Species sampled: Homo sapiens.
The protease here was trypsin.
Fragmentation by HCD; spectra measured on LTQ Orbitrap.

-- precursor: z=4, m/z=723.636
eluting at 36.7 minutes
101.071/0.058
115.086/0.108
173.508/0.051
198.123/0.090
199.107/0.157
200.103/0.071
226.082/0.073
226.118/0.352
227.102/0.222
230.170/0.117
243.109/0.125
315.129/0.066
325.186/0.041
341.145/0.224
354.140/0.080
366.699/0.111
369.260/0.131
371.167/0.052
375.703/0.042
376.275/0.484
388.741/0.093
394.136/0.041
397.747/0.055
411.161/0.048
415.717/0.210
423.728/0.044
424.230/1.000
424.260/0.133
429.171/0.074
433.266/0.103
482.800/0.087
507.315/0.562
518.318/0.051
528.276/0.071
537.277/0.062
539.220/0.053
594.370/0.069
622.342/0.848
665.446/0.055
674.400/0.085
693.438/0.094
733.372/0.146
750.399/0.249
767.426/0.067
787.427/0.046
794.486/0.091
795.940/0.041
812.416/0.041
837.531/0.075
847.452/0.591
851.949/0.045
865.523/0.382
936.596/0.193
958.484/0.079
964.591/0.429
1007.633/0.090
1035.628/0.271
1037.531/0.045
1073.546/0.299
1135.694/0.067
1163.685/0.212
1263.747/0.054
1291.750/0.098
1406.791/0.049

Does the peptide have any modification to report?
Yes. Modification(s): a TMT 6/10/11-plex tag on K24.

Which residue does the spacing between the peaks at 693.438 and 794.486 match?
The distance between the peaks is 101.048, which fits the residue mass of threonine (T), 101.048.

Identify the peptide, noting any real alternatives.
VLRPQVTAVAQQNQGEVPEPQDMK[+229.1629] 0.99

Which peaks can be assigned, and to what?
376.275	y1
507.315	y2
622.342	y3
750.399	y4
375.703	y4++
847.452	y5
424.230	y5++
1073.546	y7
537.277	y7++
369.260	b3
594.370	b5
693.438	b6
794.486	b7
397.747	b7++
865.523	b8
433.266	b8++
964.591	b9
482.800	b9++
1035.628	b10
518.318	b10++
1163.685	b11
1291.750	b12
767.426	b14++
795.940	b15++
733.372	y4-NH3
366.699	y4-H2O++
415.717	y5-NH3++
958.484	y6-H2O
528.276	y7-H2O++
388.741	b7-H2O++
424.260	b8-H2O++
787.427	b15-NH3++
851.949	b16-NH3++
665.446	a6
837.531	a8
936.596	a9
1007.633	a10
1135.694	a11
1263.747	a12
198.123	int. PQ-CO
199.107	int. PE-CO
200.103	int. AQ
226.118	int. PQ
227.102	int. PE
243.109	int. QN
315.129	int. QGE
325.186	int. PQV
341.145	int. PQD
371.167	int. QQN
429.171	int. NQGE
101.071	imm Q
230.170	whole tag

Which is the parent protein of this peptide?
Cytoplasmic dynein 1 heavy chain 1 (DYNC1H1, Q14204), residues 483 to 506.

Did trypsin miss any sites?
There are none.

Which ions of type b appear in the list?
b3, b5, b6, b7, b8, b9, b10, b11, b12, b14 and b15.